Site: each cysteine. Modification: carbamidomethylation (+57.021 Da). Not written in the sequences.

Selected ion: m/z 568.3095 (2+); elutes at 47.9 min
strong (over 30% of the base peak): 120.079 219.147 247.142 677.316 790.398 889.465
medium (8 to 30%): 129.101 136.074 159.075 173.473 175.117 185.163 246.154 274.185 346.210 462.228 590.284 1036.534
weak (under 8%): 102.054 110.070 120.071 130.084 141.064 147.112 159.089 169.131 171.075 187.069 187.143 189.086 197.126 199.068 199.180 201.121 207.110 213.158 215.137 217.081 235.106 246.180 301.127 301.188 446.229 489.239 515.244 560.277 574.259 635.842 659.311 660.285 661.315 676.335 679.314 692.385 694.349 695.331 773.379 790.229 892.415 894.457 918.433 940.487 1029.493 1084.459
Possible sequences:
#1 VFVISQSEAR (99%)
Formula: C50H82N14O16 | Monoisotopic mass: 1134.6033 Da | Share of listed intensity explained: 75% | Bond coverage: 8 of 9 | Order taken from the database: S7-E8
Peak assignments: 247.142 [b2], 677.316 [y6], 790.398 [y7], 219.147 [a2], 889.465 [y8], 120.079 [imm F], 346.210 [b3], 185.163 [int. VI-28], 590.284 [y5], 175.117 [y1], 462.228 [y4], 246.154 [y2], 1036.534 [y9], 213.158 [int. VI], 189.086 [int. SE-28], 217.081 [int. SE], 102.054 [imm E], 659.311 [y6-18], 773.379 [y7-17], 201.121 [int. IS], 199.068 [int. SE-18], 660.285 [y6-17]

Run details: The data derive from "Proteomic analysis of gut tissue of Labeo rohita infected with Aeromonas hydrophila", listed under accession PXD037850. Sample source (organism): Labeo rohita. The sample: material: intestine tissue; treatment: vehicle (PBS injection); time: 48 hours post infection. The proteins underwent trypsin digestion. Fragment spectra were generated by HCD and measured on Orbitrap Fusion.